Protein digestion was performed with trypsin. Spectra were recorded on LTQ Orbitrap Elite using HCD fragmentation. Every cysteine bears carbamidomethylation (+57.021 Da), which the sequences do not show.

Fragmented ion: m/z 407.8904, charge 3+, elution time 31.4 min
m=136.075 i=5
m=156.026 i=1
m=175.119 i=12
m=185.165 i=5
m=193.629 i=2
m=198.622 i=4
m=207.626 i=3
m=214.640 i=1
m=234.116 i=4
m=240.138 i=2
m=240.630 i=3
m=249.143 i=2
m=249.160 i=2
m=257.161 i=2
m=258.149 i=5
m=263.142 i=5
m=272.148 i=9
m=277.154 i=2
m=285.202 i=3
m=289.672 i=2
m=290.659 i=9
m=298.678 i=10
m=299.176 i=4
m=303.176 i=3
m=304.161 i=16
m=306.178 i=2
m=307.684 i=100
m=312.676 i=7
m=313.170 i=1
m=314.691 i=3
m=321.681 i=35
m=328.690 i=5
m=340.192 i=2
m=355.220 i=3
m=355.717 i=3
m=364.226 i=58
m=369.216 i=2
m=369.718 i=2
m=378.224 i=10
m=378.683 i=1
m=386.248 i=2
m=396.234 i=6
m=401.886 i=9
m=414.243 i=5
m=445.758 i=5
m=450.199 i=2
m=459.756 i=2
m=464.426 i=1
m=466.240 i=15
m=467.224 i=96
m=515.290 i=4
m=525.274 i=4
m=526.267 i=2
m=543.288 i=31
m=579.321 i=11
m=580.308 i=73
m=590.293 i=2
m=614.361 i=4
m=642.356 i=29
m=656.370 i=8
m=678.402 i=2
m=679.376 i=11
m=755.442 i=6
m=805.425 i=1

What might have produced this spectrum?
RKEEVLYQ(deam)R (prob. 99%)

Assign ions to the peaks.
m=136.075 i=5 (Y immonium)
m=156.026 i=1 (unknown)
m=175.119 i=12 (y1)
m=185.165 i=5 (unknown)
m=193.629 i=2 (unknown)
m=198.622 i=4 (b3-H2O^2+)
m=207.626 i=3 (b3^2+)
m=214.640 i=1 (unknown)
m=234.116 i=4 (y3^2+)
m=240.138 i=2 (unknown)
m=240.630 i=3 (unknown)
m=249.143 i=2 (unknown)
m=249.160 i=2 (int. LY-CO)
m=257.161 i=2 (unknown)
m=258.149 i=5 (unknown)
m=263.142 i=5 (b4-H2O^2+)
m=272.148 i=9 (b4^2+)
m=277.154 i=2 (int. LY)
m=285.202 i=3 (b2)
m=289.672 i=2 (unknown)
m=290.659 i=9 (y4^2+)
m=298.678 i=10 (unknown)
m=299.176 i=4 (unknown)
m=303.176 i=3 (unknown)
m=304.161 i=16 (y2)
m=306.178 i=2 (unknown)
m=307.684 i=100 (unknown)
m=312.676 i=7 (b5-H2O^2+)
m=313.170 i=1 (b5-NH3^2+)
m=314.691 i=3 (unknown)
m=321.681 i=35 (b5^2+)
m=328.690 i=5 (unknown)
m=340.192 i=2 (y5^2+)
m=355.220 i=3 (unknown)
m=355.717 i=3 (unknown)
m=364.226 i=58 (unknown)
m=369.216 i=2 (b6-H2O^2+)
m=369.718 i=2 (unknown)
m=378.224 i=10 (b6^2+)
m=378.683 i=1 (unknown)
m=386.248 i=2 (a3)
m=396.234 i=6 (b3-H2O)
m=401.886 i=9 (precursor-H2O^3+)
m=414.243 i=5 (b3)
m=445.758 i=5 (unknown)
m=450.199 i=2 (y3-NH3)
m=459.756 i=2 (b7^2+)
m=464.426 i=1 (unknown)
m=466.240 i=15 (unknown)
m=467.224 i=96 (y3)
m=515.290 i=4 (a4)
m=525.274 i=4 (b4-H2O)
m=526.267 i=2 (unknown)
m=543.288 i=31 (b4)
m=579.321 i=11 (unknown)
m=580.308 i=73 (y4)
m=590.293 i=2 (unknown)
m=614.361 i=4 (a5)
m=642.356 i=29 (b5)
m=656.370 i=8 (unknown)
m=678.402 i=2 (unknown)
m=679.376 i=11 (y5)
m=755.442 i=6 (b6)
m=805.425 i=1 (unknown)

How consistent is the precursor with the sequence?
A theoretical m/z of 407.8911 puts the error at -1.6 ppm.

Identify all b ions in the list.
b2, b3, b4, b5, b6 and b7.

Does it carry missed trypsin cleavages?
Missed after R1 and K2; count 2.